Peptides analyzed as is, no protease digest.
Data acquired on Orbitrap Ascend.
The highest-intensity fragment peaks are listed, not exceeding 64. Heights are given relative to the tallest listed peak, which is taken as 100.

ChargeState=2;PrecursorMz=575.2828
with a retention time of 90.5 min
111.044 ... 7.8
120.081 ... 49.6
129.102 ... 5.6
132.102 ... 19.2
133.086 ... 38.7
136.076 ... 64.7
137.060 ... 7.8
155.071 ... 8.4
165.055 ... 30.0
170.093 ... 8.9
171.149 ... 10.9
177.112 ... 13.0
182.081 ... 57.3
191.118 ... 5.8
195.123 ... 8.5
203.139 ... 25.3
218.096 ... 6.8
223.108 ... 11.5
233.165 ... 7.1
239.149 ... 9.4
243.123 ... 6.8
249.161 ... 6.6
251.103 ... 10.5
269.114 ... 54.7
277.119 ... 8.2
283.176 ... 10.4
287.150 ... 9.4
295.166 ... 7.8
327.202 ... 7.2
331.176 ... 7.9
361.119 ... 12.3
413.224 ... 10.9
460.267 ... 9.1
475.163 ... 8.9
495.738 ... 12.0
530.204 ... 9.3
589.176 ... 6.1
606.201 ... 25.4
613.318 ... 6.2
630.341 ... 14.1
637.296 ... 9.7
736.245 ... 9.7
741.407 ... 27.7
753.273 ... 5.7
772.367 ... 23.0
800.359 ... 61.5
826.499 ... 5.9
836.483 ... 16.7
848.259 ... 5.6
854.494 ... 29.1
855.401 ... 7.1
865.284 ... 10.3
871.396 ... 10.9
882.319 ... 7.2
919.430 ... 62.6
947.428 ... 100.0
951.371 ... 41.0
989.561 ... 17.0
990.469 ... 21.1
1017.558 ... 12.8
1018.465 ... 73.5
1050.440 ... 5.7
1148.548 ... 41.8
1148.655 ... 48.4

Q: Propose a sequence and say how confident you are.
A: TTRDYYFAL [95%]

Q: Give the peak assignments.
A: 132.10 y1+ | 203.14 y2+ | 637.30 b5+ | 800.36 b6+ | 947.43 b7+ | 1018.47 b8+ | 772.37 a6+ | 919.43 a7+ | 990.47 a8+ | 120.08 immonium F | 136.08 immonium Y

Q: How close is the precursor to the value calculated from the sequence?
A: From the calculated m/z, 575.2824, an error of +0.7 ppm follows.

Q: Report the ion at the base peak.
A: m/z 947.428 is assigned as b7+, that is, the first 7 residues (TTRDYYF), charge 1+.

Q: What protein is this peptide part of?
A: Glycogen phosphorylase, liver form (PYGL, P06737), residues 48 to 56.

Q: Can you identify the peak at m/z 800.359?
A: Identity of m/z 800.359: b6+ - the first 6 residues (TTRDYY), charge 1+.